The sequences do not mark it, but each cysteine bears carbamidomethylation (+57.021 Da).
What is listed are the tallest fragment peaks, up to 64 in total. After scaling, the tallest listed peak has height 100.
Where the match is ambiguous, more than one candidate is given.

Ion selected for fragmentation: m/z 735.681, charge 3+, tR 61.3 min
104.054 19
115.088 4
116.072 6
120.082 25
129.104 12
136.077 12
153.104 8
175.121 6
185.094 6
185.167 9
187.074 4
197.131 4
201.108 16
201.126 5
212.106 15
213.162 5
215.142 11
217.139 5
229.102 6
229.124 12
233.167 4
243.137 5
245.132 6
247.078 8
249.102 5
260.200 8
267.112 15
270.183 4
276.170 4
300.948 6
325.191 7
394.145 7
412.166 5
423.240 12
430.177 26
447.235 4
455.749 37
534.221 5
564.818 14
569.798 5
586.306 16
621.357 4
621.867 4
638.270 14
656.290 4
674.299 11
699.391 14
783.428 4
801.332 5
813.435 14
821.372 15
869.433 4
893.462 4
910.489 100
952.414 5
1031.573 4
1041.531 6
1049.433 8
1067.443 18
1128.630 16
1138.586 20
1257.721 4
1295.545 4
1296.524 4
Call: EHYPFFMDPMPNLYFTR (confident, 99%)
Mods: none
Calculated mass: 2203.9860 Da
Explained intensity: 73%
Observed mass: 2204.021 Da
Residues the ladder does not order: E1-H2, P4-F5
Fragment annotation:
104.054 19 imm(M)
115.088 4 ?
116.072 6 ?
120.082 25 imm(F)
129.104 12 ?
136.077 12 imm(Y)
153.104 8 ?
175.121 6 y1
185.094 6 ?
185.167 9 ?
187.074 4 ?
197.131 4 ?
201.108 16 internal-PM-CO
201.126 5 ?
212.106 15 internal-PN
213.162 5 ?
215.142 11 ?
217.139 5 ?
229.102 6 internal-PM
229.124 12 ?
233.167 4 ?
243.137 5 ?
245.132 6 internal-PF
247.078 8 internal-MD
249.102 5 b2-H2O
260.200 8 ?
267.112 15 b2
270.183 4 ?
276.170 4 y2
300.948 6 ?
325.191 7 internal-PNL
394.145 7 internal-FMD
412.166 5 b3-H2O
423.240 12 y3
430.177 26 b3
447.235 4 y7-NH3 2+
455.749 37 y7 2+
534.221 5 b8 2+
564.818 14 ?
569.798 5 y9 2+
586.306 16 y4
621.357 4 ?
621.867 4 ?
638.270 14 internal-PFFMD
656.290 4 b5-H2O
674.299 11 b5
699.391 14 y5
783.428 4 ?
801.332 5 ?
813.435 14 y6
821.372 15 b6
869.433 4 ?
893.462 4 y7-NH3
910.489 100 y7
952.414 5 b7
1031.573 4 ?
1041.531 6 y8
1049.433 8 b8-H2O
1067.443 18 b8
1128.630 16 ?
1138.586 20 y9
1257.721 4 ?
1295.545 4 b10
1296.524 4 ?

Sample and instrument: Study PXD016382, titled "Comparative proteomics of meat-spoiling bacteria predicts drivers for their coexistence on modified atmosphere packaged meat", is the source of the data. Recorded for this sample: material: bacterial cells; medium: meat simulation medium; time: exponential growth phase. The digestion used trypsin. For these measurements the instrument was Q Exactive HF-X and fragmentation was done by HCD.